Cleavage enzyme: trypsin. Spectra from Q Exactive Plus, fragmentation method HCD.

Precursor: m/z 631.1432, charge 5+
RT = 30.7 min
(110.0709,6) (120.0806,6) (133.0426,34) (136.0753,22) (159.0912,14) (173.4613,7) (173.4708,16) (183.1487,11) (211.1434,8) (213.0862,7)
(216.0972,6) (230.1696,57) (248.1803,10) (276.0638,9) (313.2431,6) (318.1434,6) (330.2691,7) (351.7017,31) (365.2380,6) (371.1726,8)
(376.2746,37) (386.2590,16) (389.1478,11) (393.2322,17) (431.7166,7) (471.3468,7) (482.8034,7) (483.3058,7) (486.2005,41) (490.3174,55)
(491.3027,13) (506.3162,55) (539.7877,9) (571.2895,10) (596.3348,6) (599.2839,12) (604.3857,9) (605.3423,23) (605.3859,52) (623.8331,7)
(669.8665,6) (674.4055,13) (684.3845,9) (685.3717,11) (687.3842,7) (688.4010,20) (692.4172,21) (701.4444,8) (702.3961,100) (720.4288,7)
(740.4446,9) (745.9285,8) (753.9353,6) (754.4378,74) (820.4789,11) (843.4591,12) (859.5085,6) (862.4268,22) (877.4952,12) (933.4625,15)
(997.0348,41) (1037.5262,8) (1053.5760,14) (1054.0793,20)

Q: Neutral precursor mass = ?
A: 3150.680 Da, the result of (m/z minus 1.00728) times 5.

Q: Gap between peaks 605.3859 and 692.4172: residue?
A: That is a gap of 87.0313, so it matches serine (S) (residue mass 87.0320).

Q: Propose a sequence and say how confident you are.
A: (+229.16)-YLVSQGC(+57.02)IK(+229.16)PLC(+57.02)DLLAC(+57.02)PDNK(+229.16)
Match confidence: almost certain
Competing matches: n/a

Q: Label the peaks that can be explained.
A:
| m/z | ion |
|---|---|
| 376.2746 | y1 |
| 490.3174 | y2 |
| 605.3423 | y3 |
| 702.3961 | y4 |
| 351.7017 | y4++ |
| 862.4268 | y5 |
| 431.7166 | y5++ |
| 933.4625 | y6 |
| 393.2322 | b1 |
| 506.3162 | b2 |
| 605.3859 | b3 |
| 692.4172 | b4 |
| 820.4789 | b5 |
| 877.4952 | b6 |
| 1037.5262 | b7 |
| 754.4378 | b9++ |
| 859.5085 | b11++ |
| 997.0348 | b13++ |
| 1053.5760 | b14++ |
| 684.3845 | y4-H2O |
| 685.3717 | y4-NH3 |
| 674.4055 | b4-H2O |
| 745.9285 | b9-NH3++ |
| 365.2380 | a1 |
| 183.1487 | int(PL-CO) |
| 211.1434 | int(PL) |
| 213.0862 | int(PD) |
| 216.0972 | int(SQ) |
| 276.0638 | int(C(+57.02)D) |
| 371.1726 | int(PLC(+57.02)) |
| 389.1478 | int(LC(+57.02)D) |
| 471.3468 | int(IK(+229.16)) |
| 486.2005 | int(PLC(+57.02)D) |
| 599.2839 | int(PLC(+57.02)DL) |
| 688.4010 | int(GC(+57.02)IK(+229.16)) |
| 133.0426 | Imm-C(cam) |
| 136.0753 | Imm-Y |
| 230.1696 | cleaved tag |
| 1054.0793 | b14++ iso1 |

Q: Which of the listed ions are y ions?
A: y1, y2, y3, y4, y5 and y6.